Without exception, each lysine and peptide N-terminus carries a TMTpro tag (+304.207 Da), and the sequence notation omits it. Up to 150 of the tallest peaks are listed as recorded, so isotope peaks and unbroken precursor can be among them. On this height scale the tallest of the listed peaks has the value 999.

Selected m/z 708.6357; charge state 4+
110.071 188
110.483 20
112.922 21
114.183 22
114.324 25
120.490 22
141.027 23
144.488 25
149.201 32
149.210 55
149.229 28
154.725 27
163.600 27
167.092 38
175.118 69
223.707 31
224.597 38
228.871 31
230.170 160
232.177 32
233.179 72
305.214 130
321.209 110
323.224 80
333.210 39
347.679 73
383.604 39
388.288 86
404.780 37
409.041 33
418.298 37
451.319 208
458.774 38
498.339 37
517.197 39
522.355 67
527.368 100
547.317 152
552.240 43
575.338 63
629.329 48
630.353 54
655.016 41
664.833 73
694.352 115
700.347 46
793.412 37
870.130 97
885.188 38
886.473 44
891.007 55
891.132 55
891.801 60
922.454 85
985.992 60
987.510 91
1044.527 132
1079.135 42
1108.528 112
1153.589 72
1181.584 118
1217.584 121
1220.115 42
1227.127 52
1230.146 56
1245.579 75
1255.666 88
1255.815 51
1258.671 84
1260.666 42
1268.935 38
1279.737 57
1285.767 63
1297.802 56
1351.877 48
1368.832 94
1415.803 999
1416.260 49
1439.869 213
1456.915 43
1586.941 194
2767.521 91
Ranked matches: {"GNAM(+15.99)VEEGHFAAEDVKAK": "99%"}
Mods: oxidation on M4
Elemental formula: C105[13C]21H202N26[15N]6O38S
Monoisotopic mass: 2830.5105 Da
Error: +1.1 ppm
Share of listed intensity explained: 40%
Ion assignments: y1 (451.319) | y2 (522.355) | y4++ (527.368) | y6 (1297.802) | y7 (1368.832) | y8 (1439.869) | y9 (1586.941) | y10+++ (575.338) | y11++ (891.007) | b3 (547.317) | b4 (694.352) | b5 (793.412) | b6 (922.454) | b8 (1108.528) | b9 (1245.579) | y17-NH3++ (1227.127) | b4-CH4SO (630.353) | b7-CH4SO (987.510) | b8-CH4SO (1044.527) | b9-CH4SO (1181.584) | a9 (1217.584) | precursor++ (1416.260) | imm. H (110.071) | whole tag (305.214)

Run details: The sample was taken from Mus musculus. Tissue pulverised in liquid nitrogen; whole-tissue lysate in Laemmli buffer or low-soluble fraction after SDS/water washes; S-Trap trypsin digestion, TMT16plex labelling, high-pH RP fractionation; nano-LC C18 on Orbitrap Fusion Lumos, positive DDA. Sample conditions: strain: C57BL/6J; genotype: wild type; mixed in run: ages 6, 15, 24 and 30 months. Protein digestion was performed with trypsin. What were the spectra measured on? Orbitrap Fusion Lumos.